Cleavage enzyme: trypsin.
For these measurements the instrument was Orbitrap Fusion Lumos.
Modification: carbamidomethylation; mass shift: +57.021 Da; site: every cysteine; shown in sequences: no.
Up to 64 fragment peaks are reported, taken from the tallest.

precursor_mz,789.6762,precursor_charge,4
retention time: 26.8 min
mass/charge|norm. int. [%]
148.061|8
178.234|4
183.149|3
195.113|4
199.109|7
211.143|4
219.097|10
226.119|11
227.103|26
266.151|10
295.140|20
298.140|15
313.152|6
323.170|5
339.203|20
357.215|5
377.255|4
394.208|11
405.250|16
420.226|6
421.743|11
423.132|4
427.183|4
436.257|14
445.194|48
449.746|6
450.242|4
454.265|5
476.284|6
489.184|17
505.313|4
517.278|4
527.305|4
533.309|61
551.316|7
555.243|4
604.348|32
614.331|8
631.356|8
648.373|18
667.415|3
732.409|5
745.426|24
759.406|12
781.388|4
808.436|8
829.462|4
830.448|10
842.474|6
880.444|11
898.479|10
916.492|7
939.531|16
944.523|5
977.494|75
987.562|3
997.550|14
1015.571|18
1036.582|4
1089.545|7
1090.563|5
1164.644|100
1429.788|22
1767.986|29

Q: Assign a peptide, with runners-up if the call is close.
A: KDLPPPPPPPQPPAPIQPQSVPPPIQPEAE
Confidence: near certain, 99%

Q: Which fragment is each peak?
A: {"b11": 1164.644, "y9": 977.494, "b5-H2O": 533.309, "y4": 445.194, "int(PPAPIQ)": 604.348, "b17": 1767.986, "b2-NH3": 227.103, "b7": 745.426, "b14": 1429.788, "int(PQS-H2O)": 295.140, "b3-H2O": 339.203, "b6": 648.373, "b9": 939.531, "int(LPPP)": 405.250, "int(PEA)": 298.140, "b4-H2O": 436.257, "y8": 880.444, "b2-H2O": 226.119, "int(QPPA)": 394.208, "b8++": 421.743, "y2": 219.097, "int(PPA)": 266.151, "y1": 148.061, "int(PPPPPQ)": 614.331, "b12++": 631.356, "b5": 551.316, "int(PPAPI)": 476.284, "b8": 842.474, "int(PQS)": 313.152, "int(PPPQ)": 420.226, "b3": 357.215, "b4": 454.265, "int(PPQ)": 323.170, "int(PPPPQ)": 517.278, "b10": 1036.582, "y4-H2O": 427.183, "y5-H2O": 555.243, "int(PP)": 195.113, "int(LP)": 211.143, "int(LP-CO)": 183.149}

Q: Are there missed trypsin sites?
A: Missed cleavages: 1; C-terminal to K1.